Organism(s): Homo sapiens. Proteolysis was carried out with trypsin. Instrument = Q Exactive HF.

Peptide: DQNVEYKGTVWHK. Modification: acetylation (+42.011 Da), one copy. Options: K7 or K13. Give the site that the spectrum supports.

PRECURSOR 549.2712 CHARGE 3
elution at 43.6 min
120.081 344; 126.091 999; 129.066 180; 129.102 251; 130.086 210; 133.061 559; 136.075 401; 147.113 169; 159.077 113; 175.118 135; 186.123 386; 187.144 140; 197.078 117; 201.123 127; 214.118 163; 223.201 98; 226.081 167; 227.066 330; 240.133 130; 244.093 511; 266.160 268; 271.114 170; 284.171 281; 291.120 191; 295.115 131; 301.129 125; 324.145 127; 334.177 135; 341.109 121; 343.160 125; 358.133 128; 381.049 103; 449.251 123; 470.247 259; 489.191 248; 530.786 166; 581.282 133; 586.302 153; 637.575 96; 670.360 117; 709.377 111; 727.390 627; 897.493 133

The site turns out to be K7: DQNVEYK(ac)GTVWHK. y2 at 284.171, y3 at 470.247 and y6 at 727.390 will fit K7 but will not fit K13.

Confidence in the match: high
What each peak is: 126.091 (Imm-K(ac)-NH3), 727.390 (y6), 244.093 (b2), 136.075 (Imm-Y), 186.123 (NV-CO internal), 227.066 (b2-NH3), 284.171 (y2), 266.160 (y2-H2O), 470.247 (y3), 129.102 (y1-H2O), 130.086 (y1-NH3), 147.113 (y1), 226.081 (b2-H2O), 530.786 (y8++), 214.118 (NV internal), 586.302 (y9-H2O++), 334.177 (YK(ac) internal), 897.493 (y7), 358.133 (b3), 324.145 (WH internal), 201.123 (TV internal), 343.160 (NVE internal), 449.251 (y7++), 341.109 (b3-NH3), 670.360 (y5), 159.077 (GT internal), 709.377 (y6-H2O)